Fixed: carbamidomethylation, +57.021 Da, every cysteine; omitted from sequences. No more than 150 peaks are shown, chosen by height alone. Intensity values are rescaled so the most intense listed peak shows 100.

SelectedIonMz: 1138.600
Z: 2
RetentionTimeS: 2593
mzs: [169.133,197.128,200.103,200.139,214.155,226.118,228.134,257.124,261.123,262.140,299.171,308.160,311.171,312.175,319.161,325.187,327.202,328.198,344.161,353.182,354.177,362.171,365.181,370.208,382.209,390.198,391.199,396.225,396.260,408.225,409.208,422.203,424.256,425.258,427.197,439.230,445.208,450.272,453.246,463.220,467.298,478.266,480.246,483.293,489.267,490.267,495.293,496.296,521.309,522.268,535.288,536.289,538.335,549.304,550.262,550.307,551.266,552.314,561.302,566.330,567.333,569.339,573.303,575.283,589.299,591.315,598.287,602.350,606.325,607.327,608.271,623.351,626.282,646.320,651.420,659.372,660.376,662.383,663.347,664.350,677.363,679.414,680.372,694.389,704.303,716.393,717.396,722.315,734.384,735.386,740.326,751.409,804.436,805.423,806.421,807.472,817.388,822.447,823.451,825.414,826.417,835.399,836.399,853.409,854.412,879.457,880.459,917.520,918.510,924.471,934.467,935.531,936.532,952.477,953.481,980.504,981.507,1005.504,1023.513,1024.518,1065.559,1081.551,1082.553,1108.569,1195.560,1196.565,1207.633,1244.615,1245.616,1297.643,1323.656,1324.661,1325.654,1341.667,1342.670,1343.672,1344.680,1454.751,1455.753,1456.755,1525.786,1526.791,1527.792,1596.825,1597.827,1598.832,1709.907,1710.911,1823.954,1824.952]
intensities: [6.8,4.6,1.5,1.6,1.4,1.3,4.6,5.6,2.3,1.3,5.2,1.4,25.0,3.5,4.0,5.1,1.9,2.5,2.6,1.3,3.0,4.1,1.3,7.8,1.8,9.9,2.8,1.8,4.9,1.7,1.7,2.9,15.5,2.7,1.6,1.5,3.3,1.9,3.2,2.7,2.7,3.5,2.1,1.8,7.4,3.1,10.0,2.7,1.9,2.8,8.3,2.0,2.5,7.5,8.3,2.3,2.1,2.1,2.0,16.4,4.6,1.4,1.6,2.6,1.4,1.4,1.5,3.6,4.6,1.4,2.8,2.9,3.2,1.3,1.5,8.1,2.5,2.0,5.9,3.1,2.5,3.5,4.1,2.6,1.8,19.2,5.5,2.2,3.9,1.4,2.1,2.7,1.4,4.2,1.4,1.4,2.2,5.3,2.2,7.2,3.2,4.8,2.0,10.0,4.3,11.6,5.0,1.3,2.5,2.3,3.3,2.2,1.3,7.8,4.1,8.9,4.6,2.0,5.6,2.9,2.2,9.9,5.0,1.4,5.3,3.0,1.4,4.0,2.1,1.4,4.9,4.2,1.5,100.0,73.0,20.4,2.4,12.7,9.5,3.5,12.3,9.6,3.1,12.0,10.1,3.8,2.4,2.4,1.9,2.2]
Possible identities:
* GAQPVNLAAIPYTTYGGLVAGDK (prob. 99%)
Modifications: none
Elemental formula: C103H162N26O32
Bonds covered: 19 of 22
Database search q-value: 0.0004
From protein: Hypothetical lipoprotein (Fjoh_0405, A5FMX3)
Location: 222-244
Species: Flavobacterium johnsoniae
Assignments:
  262.140 y2
  319.161 y3
  390.198 y4
  489.267 y5
  602.350 y6
  659.372 y7
  716.393 y8
  879.457 y9
  980.504 y10
  1081.551 y11
  1244.615 y12
  1341.667 y13
  1454.751 y14
  1525.786 y15
  1596.825 y16
  1709.907 y17
  1823.954 y18
  257.124 b3
  354.177 b4
  453.246 b5
  680.372 b7
  751.409 b8
  822.447 b9
  935.531 b10
  1323.656 y13-H2O
  1065.559 y21-H2O++
  550.262 b6-NH3
  663.347 b7-NH3
  734.384 b8-NH3
  804.436 b9-H2O
  805.423 b9-NH3
  917.520 b10-H2O
  918.510 b10-NH3
  169.133 int. PV-CO
  197.128 int. PV
  200.103 int. AQ
  200.139 int. NL-CO
  226.118 int. QP
  228.134 int. NL
  261.123 int. PY
  299.171 int. NLA
  311.171 int. PVN
  325.187 int. QPV
  327.202 int. VNL
  344.161 int. PYT-H2O
  362.171 int. PYT
  370.208 int. NLAA
  391.199 int. YGGL
  396.225 int. AQPV
  424.256 int. PVNL
  439.230 int. QPVN
  463.220 int. PYTT
  495.293 int. PVNLA
  566.330 int. PVNLAA
  626.282 int. PYTTY
  312.175 int. PVN 13C
  425.258 int. PVNL 13C
  490.267 y5 13C
  496.296 int. PVNLA 13C
  551.266 b6-NH3 13C
  567.333 int. PVNLAA 13C
  660.376 y7 13C
  664.350 b7-NH3 13C
  717.396 y8 13C
  735.386 b8-NH3 13C
  806.421 b9-NH3 13C
  823.451 b9 13C
  880.459 y9 13C
  936.532 b10 13C
  981.507 y10 13C
  1082.553 y11 13C
  1245.616 y12 13C
  1324.661 y13-H2O 13C
  1325.654 y13-H2O 13C2
  1342.670 y13 13C
  1343.672 y13 13C2
  1344.680 y13 13C3
  1455.753 y14 13C
  1456.755 y14 13C2
  1526.791 y15 13C
  1527.792 y15 13C2
  1597.827 y16 13C
  1598.832 y16 13C2
  1710.911 y17 13C
  1824.952 y18 13C

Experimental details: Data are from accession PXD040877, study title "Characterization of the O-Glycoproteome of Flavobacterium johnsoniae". Derived from Flavobacterium johnsoniae UW101. Recorded for this sample: strain: UW101; extract: SDS-PAGE gel bands, trypsin digest. Protein digestion was performed with trypsin. Tandem mass spectra were obtained on Orbitrap Fusion Lumos.